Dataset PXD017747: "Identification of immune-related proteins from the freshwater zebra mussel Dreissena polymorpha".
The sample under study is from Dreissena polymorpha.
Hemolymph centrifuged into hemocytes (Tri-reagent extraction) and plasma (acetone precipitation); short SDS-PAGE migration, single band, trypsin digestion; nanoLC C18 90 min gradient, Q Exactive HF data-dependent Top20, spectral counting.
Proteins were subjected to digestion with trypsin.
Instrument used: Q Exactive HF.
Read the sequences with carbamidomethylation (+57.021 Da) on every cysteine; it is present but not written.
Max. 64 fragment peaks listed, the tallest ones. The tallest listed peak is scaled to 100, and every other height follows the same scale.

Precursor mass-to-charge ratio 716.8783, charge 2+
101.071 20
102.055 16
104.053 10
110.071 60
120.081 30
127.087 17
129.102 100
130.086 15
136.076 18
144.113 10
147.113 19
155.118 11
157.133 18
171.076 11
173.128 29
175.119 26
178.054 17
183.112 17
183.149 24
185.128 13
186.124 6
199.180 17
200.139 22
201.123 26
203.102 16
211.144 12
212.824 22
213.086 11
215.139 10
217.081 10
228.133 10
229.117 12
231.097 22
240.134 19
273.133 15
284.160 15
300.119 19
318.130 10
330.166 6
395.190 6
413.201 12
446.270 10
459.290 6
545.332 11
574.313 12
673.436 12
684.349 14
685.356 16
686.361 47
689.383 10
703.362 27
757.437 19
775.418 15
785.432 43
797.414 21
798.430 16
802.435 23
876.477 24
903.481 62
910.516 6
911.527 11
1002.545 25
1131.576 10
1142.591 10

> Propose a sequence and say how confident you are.
LSTEVTVEDQLAK
Estimated probability: 99%
Also possible: none found

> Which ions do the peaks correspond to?
y1-H2O 129.102, y8 903.481, a2 173.128, y6 703.362, b2 201.123, y9 1002.545, y7 802.435, y2-H2O 200.139, Imm-Q 101.071, y1 147.113, internal-STE-H2O 300.119, b2-H2O 183.112, y6-H2O 685.356, Imm-E 102.055, b3-H2O 284.160, y1-NH3 130.086, b4-H2O 413.201, y5 574.313, internal-STE 318.130, y10 1131.576, internal-TEV 330.166, y4 459.290

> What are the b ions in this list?
b2.

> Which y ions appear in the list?
y1, y4, y5, y6, y7, y8, y9 and y10.

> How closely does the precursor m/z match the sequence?
Calc. m/z 716.8801, error -2.5 ppm.